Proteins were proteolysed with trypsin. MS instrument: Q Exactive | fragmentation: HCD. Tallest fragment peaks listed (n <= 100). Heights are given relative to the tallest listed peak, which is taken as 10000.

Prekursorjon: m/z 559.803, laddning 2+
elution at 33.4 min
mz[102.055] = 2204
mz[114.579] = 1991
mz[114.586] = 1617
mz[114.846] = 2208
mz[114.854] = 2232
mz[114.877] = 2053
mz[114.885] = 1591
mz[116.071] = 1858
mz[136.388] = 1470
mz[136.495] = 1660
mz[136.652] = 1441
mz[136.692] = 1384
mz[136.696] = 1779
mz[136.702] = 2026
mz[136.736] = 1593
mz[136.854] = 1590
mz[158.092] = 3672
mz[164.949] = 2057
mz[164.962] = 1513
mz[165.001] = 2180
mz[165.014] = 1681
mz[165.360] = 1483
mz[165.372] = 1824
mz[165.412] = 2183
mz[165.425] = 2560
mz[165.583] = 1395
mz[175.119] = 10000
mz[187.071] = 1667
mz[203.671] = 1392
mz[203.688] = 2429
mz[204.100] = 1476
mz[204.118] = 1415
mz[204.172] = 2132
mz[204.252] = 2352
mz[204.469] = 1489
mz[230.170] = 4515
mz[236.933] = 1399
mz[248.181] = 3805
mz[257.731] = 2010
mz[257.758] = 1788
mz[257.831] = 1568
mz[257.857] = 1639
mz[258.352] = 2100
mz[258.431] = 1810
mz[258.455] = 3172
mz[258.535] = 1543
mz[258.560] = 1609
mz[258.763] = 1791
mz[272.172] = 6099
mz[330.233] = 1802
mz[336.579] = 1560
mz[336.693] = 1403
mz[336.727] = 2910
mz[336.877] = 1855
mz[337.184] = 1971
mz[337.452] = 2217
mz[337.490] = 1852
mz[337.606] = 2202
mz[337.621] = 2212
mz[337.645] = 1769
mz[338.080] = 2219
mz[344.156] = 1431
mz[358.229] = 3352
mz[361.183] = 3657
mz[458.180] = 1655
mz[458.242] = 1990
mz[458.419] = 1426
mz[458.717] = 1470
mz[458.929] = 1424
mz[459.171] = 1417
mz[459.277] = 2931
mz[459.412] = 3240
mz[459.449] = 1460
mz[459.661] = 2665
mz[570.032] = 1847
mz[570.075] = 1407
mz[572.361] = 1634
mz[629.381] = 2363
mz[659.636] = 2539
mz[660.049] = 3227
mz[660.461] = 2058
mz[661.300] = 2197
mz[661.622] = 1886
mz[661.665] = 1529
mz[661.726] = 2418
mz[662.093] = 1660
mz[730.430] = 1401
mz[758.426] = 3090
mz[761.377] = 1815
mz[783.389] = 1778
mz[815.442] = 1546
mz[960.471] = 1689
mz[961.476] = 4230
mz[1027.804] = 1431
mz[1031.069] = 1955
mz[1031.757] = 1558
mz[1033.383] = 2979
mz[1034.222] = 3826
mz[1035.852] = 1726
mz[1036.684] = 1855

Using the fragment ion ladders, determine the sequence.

For the precursor at m/z 559.803 in charge state 2+, the neutral mass is 1117.591 Da.

The y series is read from the C-terminus and starts from water plus a proton (19.018):
y1 175.119: +156.101 = R
y 361.183: +186.064 = a gap, perhaps W, or A + D, or E + G
y 761.377: +400.194 = residues left unassigned
Subtracting the last y ion from MH+: 357.22 = Q with the terminal +229.16

Series: b; read from: N-terminus; start: a proton (1.007):
b1 358.229: +357.222 = Q with the terminal +229.16
b2 459.277: +101.048 = T
b3 572.361: +113.084 = L/I
b4 629.381: +57.020 = G
b5 758.426: +129.045 = E
b6 815.442: +57.016 = G
What remains between the final b ion and the whole peptide (MH+, less water)? 285.15 = a gap, perhaps E + R, or V + W

From b 815.442, y 175.119 and the neutral mass: 129.04 = E

Peptide: [TMT6plex]-QTLGEGER | calculated mass: 1117.593 Da. Note that the steps do not separate L from I.

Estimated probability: 0.98
Peak identities: 102.055 Imm-E; 158.092 y1-NH3; 175.119 y1; 230.170 tag ion; 330.233 a1; 344.156 y3-NH3; 358.229 b1; 361.183 y3; 459.277 b2; 572.361 b3; 629.381 b4; 730.430 a5; 758.426 b5; 761.377 y7; 815.442 b6